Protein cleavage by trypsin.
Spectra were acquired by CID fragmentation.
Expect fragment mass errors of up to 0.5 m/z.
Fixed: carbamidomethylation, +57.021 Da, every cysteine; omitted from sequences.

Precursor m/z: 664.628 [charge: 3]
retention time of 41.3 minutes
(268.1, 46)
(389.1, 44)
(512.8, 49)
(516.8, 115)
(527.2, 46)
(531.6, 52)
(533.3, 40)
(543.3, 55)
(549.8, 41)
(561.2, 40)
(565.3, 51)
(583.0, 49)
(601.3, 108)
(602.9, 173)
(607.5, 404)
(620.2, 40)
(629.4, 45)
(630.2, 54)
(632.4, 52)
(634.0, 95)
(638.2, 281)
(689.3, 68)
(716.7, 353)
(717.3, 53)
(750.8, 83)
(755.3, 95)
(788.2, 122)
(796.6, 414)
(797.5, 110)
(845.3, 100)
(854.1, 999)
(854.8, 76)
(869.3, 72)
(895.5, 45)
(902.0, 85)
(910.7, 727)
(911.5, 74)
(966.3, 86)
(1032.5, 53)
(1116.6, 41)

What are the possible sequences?
ATLDCLNGDYNVEEGHGK, very high

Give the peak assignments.
854.1: y15^2
910.7: y16^2
796.6: y14^2
607.5: y16^3
716.7: y13^2
638.2: y6-H2O
602.9: y11^2
788.2: b7
516.8: y9^2
601.3: y16-H2O^3
845.3: b8
755.3: y7
869.3: y8
1032.5: y9
565.3: y10-H2O^2
268.1: b3-H2O
527.2: y5
561.2: b5
533.3: a5

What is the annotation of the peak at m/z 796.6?
At m/z 796.6: y14^2, corresponding to the last 14 residues (CLNGDYNVEEGHGK), charge 2+.

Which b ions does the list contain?
b5, b7 and b8.

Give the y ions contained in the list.
y5, y7, y8, y9, y11, y13, y14, y15 and y16.